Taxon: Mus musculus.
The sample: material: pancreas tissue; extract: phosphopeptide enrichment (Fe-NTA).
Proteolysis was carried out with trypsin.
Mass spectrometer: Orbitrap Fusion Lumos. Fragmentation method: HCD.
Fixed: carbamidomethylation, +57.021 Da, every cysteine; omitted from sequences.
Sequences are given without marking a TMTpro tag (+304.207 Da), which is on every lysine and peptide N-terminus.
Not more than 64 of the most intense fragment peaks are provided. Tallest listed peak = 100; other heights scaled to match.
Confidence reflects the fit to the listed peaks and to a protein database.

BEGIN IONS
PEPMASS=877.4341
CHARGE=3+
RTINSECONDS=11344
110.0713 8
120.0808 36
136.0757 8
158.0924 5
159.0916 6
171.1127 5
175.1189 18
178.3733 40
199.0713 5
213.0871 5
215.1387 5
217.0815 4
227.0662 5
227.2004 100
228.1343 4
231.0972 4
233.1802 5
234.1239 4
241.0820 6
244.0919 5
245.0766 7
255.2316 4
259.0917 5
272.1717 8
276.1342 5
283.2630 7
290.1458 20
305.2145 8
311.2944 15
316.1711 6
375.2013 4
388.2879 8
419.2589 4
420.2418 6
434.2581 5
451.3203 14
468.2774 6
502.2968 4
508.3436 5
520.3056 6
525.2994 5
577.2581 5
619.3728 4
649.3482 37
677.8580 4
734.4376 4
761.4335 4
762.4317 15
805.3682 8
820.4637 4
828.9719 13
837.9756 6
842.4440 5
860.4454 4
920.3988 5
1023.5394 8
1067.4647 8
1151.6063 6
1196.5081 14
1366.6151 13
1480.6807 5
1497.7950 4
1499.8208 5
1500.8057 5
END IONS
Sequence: NTEINFQLGIEFDEVTADDR (prob. 99%)
Modified residues: only the fixed ones; Matched intensity: 37%; From protein: Fatty acid-binding protein, heart (Fabp3, P11404); Precursor neutral mass: 2629.280 Da; Residues whose order the peaks leave open: N5-F6, G9-I10, E14-V15, T16-D18
What each peak is: 120.0808 = imm F, 158.0924 = y1-17, 175.1189 = y1, 290.1458 = y2, 305.2145 = intact tag, 375.2013 = internal INF, 419.2589 = b1, 502.2968 = b2-18, 520.3056 = b2, 577.2581 = y5, 649.3482 = b3, 734.4376 = a4, 762.4317 = b4, 805.3682 = y7, 920.3988 = y8, 1023.5394 = b6, 1067.4647 = y9, 1151.6063 = b7, 1196.5081 = y10, 1366.6151 = y12